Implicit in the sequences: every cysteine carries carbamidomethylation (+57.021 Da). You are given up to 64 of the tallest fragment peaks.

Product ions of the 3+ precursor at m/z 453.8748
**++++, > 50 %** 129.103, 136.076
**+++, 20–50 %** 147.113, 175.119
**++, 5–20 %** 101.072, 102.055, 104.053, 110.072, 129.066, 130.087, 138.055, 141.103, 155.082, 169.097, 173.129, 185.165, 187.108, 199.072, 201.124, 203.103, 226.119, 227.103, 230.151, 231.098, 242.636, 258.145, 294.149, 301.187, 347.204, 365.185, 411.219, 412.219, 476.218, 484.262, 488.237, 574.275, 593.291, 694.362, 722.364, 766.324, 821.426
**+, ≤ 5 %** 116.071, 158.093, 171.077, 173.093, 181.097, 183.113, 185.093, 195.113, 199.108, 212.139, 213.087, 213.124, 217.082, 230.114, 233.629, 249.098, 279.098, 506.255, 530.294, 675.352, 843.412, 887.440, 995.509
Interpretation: KTEEYDTQAM(+15.99)K, 99%
Explained intensity: 48%
Backbone bonds with an ion: 6 of 10
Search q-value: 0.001
Protein: Lipid scramblase CLPTM1L (CLPTM1L, Q96KA5)
Protein's organism: Homo sapiens
Marked peaks:
* 101.07 = imm. Q
* 102.06 = imm. E
* 104.05 = imm. M
* 129.10 = y1-H2O
* 130.09 = y1-NH3
* 136.08 = imm. Y
* 147.11 = y1
* 212.14 = b2-H2O
* 213.12 = b2-NH3
* 230.15 = b2
* 294.15 = y2
* 301.19 = y3-CH4SO
* 365.19 = y3
* 476.22 = y4-NH3
* 488.24 = b4
* 530.29 = y5-CH4SO
* 766.32 = b6

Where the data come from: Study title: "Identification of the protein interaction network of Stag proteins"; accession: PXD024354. Biological source: Homo sapiens. Experimental condition: strain: HCT116 RAD21-mAID-mClover OsTIR1; material: chromatin-bound protein immunoprecipitate. Proteolysis was carried out with trypsin. Measured on Q Exactive. Peaks come from MaxQuant's processed lists, in which most multiply charged fragments are given as 1+.